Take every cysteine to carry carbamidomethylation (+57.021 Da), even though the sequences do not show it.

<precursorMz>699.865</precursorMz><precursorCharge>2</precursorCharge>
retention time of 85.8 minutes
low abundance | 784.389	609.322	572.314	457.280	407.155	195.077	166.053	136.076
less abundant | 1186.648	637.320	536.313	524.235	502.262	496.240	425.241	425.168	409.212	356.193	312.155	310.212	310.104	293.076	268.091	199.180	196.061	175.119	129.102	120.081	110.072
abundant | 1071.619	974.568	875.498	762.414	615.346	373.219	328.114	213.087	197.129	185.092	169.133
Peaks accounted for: y1 = 175.12, y3 = 373.22, y4 = 502.26, y5 = 615.35, y6 = 762.41, y7 = 875.50, y8 = 974.57, y9 = 1071.62, y9(2+) = 536.31, y10 = 1186.65, b2 = 213.09, b3 = 328.11, b4 = 425.17, b5 = 524.24, b6 = 637.32, b7 = 784.39, y3-NH3 = 356.19, b2-H2O = 195.08, b3-H2O = 310.10, b4-H2O = 407.16, a2 = 185.09, a5 = 496.24, a6 = 609.32, int. PV-CO = 169.13, int. PV = 197.13, int. PVI = 310.21, int. DPV = 312.16, int. DPVI = 425.24, int. PVIF = 457.28, imm F = 120.08
ID: DPDPVIFLEPTR 99%
Modifications: none | Formula: C64H99N15O20 | Monoisotopic mass: 1397.7191 Da | Explained intensity: 94% | Precursor neutral mass: 1397.715 Da | Residues whose order the peaks leave open: D1-P2, P10-T11

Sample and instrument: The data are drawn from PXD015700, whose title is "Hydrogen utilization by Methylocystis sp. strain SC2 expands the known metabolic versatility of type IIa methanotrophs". The sample was taken from Methylocystis hydrogenophila. Sample details: strain: SC2; material: cells. Proteins were proteolysed with trypsin. Spectra were acquired on Q Exactive.